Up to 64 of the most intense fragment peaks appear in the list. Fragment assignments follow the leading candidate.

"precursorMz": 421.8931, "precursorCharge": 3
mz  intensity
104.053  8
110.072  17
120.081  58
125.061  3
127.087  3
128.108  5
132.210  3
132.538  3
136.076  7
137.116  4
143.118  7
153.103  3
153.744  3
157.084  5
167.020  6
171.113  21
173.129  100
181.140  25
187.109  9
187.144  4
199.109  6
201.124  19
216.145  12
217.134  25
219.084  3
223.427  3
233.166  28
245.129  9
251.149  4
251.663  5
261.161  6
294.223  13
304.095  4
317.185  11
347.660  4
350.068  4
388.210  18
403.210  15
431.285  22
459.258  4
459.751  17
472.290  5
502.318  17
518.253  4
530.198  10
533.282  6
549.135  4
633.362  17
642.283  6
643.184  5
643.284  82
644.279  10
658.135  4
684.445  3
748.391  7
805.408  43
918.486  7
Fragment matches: 181.140: y1+ +R(+6.02); 294.223: y2+ +I; 431.285: y3+ +H; 216.145: y3++; 502.318: y4+ +A; 251.663: y4++; 633.362: y5+ +M; 317.185: y5++; 748.391: y6+ +D; 805.408: y7+ +G; 403.210: y7++; 918.486: y8+ +L; 459.751: y8++; 533.282: y9++ +F; 388.210: y10+++ +P; 199.109: b2+ +TP; 459.258: b4+ +FL; 171.113: a2+; 217.134: internal-PF-CO; 233.166: internal-FL-CO; 245.129: internal-PF; 251.149: internal-HI; 261.161: internal-FL; 304.095: internal-GDM; 104.053: imm(M); 110.072: imm(H); 120.081: imm(F)
Top candidate: TPFLGDMAHIR(+6.02)
Conf.: very high
PTMs: a heavy SILAC label on R11
Chemical formula: C50[13C]6H88N16O15S
Error: +3.0 ppm
Backbone bonds with an ion: 10 of 10
Source protein: 5'-nucleotidase domain-containing protein 2 (NT5DC2, Q9H857)
Order not fixed by the main ion series: none

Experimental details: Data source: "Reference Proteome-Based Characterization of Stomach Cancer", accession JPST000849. This one is from Homo sapiens. Sample details: strain: SNU-16; material: cells; health: stomach cancer; fraction: fraction 6. The enzyme used for digestion was trypsin. Tandem mass spectra were obtained on Q Exactive by means of HCD fragmentation.